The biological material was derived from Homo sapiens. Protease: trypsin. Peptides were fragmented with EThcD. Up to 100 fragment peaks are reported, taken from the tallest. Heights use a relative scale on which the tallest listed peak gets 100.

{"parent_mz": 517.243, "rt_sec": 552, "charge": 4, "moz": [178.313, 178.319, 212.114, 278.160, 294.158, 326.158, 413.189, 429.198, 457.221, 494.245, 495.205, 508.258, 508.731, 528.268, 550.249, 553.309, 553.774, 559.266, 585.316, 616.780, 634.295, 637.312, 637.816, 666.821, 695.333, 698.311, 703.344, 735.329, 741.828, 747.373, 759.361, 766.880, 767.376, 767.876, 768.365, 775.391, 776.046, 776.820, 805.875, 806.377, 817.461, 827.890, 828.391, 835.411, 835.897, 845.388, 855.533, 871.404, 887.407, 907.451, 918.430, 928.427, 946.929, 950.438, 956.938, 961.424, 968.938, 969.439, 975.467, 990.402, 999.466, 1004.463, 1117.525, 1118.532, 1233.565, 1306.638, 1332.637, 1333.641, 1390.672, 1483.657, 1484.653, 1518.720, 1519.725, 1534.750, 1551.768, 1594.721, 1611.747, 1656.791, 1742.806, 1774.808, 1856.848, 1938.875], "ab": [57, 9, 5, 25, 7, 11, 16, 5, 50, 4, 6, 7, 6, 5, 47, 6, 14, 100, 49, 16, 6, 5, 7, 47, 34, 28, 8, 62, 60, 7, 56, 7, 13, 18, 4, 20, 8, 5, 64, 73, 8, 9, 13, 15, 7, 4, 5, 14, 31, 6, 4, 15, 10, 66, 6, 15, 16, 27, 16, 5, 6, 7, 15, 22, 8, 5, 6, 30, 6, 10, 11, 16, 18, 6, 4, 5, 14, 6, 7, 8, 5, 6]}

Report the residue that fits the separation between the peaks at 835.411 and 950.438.
Taking the difference yields 115.027, in agreement with aspartate (D), residue mass 115.027.

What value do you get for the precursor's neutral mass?
The value is 2064.943 Da, the product of (m/z − 1.00728) and 4.

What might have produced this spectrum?
HGNSHQGEPRDYSKYYK [high]

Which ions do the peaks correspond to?
212.114 is c2, 294.158 is z2, 326.158 is c3, 413.189 is c4, 457.221 is z3, 550.249 is c5, 553.774 is z8²⁺, 559.266 is c10²⁺, 585.316 is z4, 616.780 is c11²⁺, 666.821 is z10²⁺, 695.333 is z11²⁺, 698.311 is c12²⁺, 703.344 is y11²⁺, 735.329 is c7, 741.828 is c13²⁺, 759.361 is z12²⁺, 767.376 is y12²⁺, 767.876 is y12²⁺+i, 805.875 is c14²⁺, 806.377 is c14²⁺+i, 827.890 is z13²⁺, 828.391 is z13²⁺+i, 835.411 is z6, 835.897 is y13²⁺, 871.404 is z14²⁺, 887.407 is c15²⁺, 928.427 is z15²⁺, 950.438 is z7, 956.938 is z16²⁺, 961.424 is c9, 968.938 is c16²⁺, 969.439 is c16²⁺+i, 1117.525 is c10, 1332.637 is z10, 1333.641 is z10+H, 1390.672 is z11+H, 1518.720 is z12+H, 1519.725 is z12+H+i, 1742.806 is z14+H, 1856.848 is z15+H

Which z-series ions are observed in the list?
z2, z3, z4, z6, z7, z8, z10, z11, z12, z13, z14, z15 and z16.